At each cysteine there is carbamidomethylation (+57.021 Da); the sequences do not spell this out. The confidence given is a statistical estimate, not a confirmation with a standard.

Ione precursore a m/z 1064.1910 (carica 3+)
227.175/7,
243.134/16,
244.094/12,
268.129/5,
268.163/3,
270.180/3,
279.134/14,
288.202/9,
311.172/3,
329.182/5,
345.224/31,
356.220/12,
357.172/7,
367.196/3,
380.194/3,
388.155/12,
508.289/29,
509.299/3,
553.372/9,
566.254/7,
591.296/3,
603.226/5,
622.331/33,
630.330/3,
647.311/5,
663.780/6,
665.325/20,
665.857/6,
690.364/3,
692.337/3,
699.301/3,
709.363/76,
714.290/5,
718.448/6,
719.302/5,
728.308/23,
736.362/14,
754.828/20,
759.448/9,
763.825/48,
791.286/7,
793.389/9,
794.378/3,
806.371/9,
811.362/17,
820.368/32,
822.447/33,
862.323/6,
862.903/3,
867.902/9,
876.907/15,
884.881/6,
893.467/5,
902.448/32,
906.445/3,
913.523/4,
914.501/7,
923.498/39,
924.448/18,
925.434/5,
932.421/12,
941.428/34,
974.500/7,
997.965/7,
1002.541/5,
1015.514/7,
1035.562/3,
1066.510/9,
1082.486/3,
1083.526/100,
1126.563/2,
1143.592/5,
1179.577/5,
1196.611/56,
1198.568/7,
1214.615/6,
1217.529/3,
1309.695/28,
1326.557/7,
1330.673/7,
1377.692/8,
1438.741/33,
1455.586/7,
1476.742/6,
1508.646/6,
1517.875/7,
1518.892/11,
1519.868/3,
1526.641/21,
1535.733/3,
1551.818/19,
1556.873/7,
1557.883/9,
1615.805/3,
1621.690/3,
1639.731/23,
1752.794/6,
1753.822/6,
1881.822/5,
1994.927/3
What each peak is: 1083.526: y9 | 709.363: y6 | 1196.611: y10 | 763.825: b15 2+ | 923.498: y8 | 941.428: b18 2+ | 622.331: y5 | 822.447: y7 | 1438.741: y12 | 820.368: b16 2+ | 345.224: y3 | 508.289: y4 | 1309.695: y11 | 728.308: b14 2+ | 1639.731: b16 | 1526.641: b15 | 754.828: b15-H2O 2+ | 665.325: b6 | 1551.818: y13 | 811.362: b16-H2O 2+ | 243.134: b2 | 876.907: b17 2+ | 736.362: b7 | 932.421: b18-H2O 2+ | 356.220: IIE internal | 793.389: b8 | 288.202: y2 | 867.902: b17-H2O 2+ | 1066.510: y9-NH3 | 1455.586: b14 | 227.175: II internal | 997.965: b19 2+ | 566.254: b5 | 1326.557: b13 | 1752.794: b17 | 1508.646: b15-H2O | 663.780: b13 2+ | 647.311: b6-H2O | 1179.577: y10-NH3 | 719.302: b14-H2O 2+ | 1881.822: b18 | 1621.690: b16-H2O | 1082.486: b11 | 692.337: y6-NH3 | 380.194: b3 | 1994.927: b19
Sequence: ELHDAVAGMGTDEEAIIEILCTLSNYGIR, strong, 90%
Chemical formula: C136H220N36O48S2; Calculated mass: 3189.5322 Da; From protein: Annexin (PSYICH_LOCUS8750, A0A9P0GAD9); Position in protein: 101-129; Organism: Psylliodes chrysocephalus; Measured neutral mass: 3189.551 Da

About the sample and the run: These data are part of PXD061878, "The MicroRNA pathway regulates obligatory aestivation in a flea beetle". The sample originates from Psylliodes chrysocephalus. Protease: trypsin. Fragmentation by HCD; spectra measured on Q Exactive.